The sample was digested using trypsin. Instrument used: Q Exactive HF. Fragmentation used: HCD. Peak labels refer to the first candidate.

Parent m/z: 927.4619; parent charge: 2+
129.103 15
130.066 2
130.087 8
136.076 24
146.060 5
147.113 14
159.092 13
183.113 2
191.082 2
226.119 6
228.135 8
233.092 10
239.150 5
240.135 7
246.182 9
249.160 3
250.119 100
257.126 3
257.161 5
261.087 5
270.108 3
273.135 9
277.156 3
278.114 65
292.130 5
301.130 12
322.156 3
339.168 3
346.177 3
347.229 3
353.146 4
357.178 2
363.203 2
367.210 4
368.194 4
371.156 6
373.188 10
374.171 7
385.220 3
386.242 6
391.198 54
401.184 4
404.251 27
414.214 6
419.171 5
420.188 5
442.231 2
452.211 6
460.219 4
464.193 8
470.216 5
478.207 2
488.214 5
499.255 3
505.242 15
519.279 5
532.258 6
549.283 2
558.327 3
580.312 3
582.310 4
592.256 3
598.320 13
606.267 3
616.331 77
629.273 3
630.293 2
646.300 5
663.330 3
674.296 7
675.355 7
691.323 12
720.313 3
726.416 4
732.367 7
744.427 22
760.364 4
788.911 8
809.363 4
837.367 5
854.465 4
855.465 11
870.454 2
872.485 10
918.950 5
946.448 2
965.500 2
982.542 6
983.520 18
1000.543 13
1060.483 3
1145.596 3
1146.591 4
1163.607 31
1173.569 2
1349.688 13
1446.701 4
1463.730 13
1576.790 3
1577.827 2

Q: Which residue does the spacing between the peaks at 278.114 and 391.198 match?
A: Gap 113.084: leucine or isoleucine (L/I), residue mass 113.084.

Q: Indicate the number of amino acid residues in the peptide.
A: The peptide is 15 residues long.

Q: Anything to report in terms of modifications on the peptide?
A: Nope.

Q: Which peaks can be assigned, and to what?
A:
- 250.119: a(2)
- 616.331: y(6)
- 278.114: b(2)
- 391.198: b(3)
- 1163.607: y(10)
- 404.251: y(4)
- 136.076: imm. Y
- 744.427: y(7)
- 983.520: y(9)-NH3
- 129.103: y(1)-H2O
- 505.242: b(4)
- 147.113: y(1)
- 598.320: y(6)-H2O
- 159.092: imm. W
- 1463.730: y(12)
- 1000.543: y(9)
- 1349.688: y(11)
- 691.323: b(5)
- 301.130: internal NW
- 855.465: y(8)-NH3
- 373.188: b(3)-H2O
- 872.485: y(8)
- 246.182: y(2)
- 273.135: internal NW-CO
- 228.135: internal LN
- 130.087: y(1)-NH3
- 464.193: internal NWY
- 788.911: y(13)++
- 732.367: y(12)++
- 674.296: b(5)-NH3
- 374.171: b(3)-NH3
- 414.214: internal LNW
- 371.156: internal PDGT
- 386.242: y(4)-H2O
- 982.542: y(9)-H2O
- 488.214: b(4)-NH3
- 420.188: internal YQQ
- 292.130: internal YQ
- 257.161: internal QK
- 519.279: y(5)
- 261.087: b(2)-NH3
- 918.950: parent-NH3++
- 726.416: y(7)-H2O
- 1446.701: y(12)-NH3
- 582.310: y(10)++
- 1146.591: y(10)-NH3
- 257.126: internal QQ
- 663.330: a(5)
- 592.256: internal NWYQ
- 249.160: internal YL-CO
- 1145.596: y(10)-H2O
- 270.108: internal PDG
- 277.156: internal YL
- 385.220: internal QQK
- 606.267: internal WYQQ
- 347.229: y(3)
- 363.203: a(3)
- 478.207: internal WYQ

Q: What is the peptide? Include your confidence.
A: NYLNWYQQKPDGTVK (confidence 0.99)